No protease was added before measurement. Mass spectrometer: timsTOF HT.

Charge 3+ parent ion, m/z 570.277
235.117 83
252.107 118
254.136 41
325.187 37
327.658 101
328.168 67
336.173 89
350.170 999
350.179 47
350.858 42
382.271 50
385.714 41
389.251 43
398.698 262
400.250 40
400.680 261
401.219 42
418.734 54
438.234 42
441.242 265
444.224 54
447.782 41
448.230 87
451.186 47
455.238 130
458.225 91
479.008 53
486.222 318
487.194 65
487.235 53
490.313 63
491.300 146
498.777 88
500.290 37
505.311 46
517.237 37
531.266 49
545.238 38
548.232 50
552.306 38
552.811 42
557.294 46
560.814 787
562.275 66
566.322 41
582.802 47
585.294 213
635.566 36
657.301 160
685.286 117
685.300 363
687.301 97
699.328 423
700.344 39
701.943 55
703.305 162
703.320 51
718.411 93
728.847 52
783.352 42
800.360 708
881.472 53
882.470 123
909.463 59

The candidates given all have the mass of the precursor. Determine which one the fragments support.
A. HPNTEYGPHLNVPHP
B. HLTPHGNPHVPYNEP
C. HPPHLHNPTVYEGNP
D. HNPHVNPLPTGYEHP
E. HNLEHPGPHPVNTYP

D - HNPHVNPLPTGYEHP. How many b and y ions does each candidate match? 4 for A, 0 for B, 1 for C, 14 for D and 1 for E.

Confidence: 0.99
Peak labels: b6(2+) at 350.170; y7 at 800.360; b6 at 699.328; y6-H2O at 685.300; b4 at 486.222; b7(2+) at 398.698; y7(2+) at 400.680; b5 at 585.294; y6 at 703.305; b8(2+) at 455.238; b2 at 252.107; a4 at 458.225; NPHV internal at 448.230; y2-H2O at 235.117; GYEH internal at 487.194; b8 at 909.463; a8 at 881.472; b13(2+) at 728.847; PTGYE internal at 548.232; TGYE internal at 451.186; b11(2+) at 582.802; a5 at 557.294; y4 at 545.238; NPL internal at 325.187